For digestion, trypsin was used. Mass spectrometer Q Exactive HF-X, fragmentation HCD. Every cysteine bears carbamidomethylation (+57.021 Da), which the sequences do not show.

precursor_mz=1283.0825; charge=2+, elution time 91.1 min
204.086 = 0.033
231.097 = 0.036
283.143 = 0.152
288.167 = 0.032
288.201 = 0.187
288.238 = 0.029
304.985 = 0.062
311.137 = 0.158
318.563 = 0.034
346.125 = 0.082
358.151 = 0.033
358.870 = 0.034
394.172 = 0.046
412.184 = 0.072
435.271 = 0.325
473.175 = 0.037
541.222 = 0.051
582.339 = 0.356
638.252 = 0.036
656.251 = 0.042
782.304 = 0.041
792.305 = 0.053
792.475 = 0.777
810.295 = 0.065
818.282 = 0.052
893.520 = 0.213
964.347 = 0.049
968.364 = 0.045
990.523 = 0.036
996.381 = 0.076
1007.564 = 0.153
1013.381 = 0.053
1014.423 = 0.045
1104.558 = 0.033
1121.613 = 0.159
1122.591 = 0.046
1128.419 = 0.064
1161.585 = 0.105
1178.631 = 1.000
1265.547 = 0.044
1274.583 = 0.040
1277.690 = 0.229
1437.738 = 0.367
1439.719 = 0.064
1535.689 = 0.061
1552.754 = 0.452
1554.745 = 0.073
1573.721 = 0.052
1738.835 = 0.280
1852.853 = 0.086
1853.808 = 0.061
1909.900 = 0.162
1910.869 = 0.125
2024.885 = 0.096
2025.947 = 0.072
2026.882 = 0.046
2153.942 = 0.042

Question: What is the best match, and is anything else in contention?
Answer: FYTEDGNWDCVGNNTPIFFIR
Posterior probability: 99%
Other contenders: none

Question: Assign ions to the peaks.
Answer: y10 = 1178.63 | y6 = 792.48 | y13 = 1552.75 | y12 = 1437.74 | y4 = 582.34 | y3 = 435.27 | y14 = 1738.84 | y11 = 1277.69 | y7 = 893.52 | y2 = 288.20 | y16 = 1909.90 | y9 = 1121.61 | b2 = 311.14 | y8 = 1007.56 | a2 = 283.14 | y10-NH3 = 1161.59 | y15 = 1852.85 | int(TED) = 346.13 | b8-NH3 = 996.38 | b3 = 412.18 | b7-NH3 = 810.30 | b9 = 1128.42 | b8 = 1013.38 | b4 = 541.22 | b3-H2O = 394.17 | b5 = 656.25 | y18 = 2153.94 | parent-NH3^2 = 1274.58 | int(DGNW) = 473.18 | y8-NH3 = 990.52 | int(TE) = 231.10 | b5-H2O = 638.25 | int(GNW) = 358.15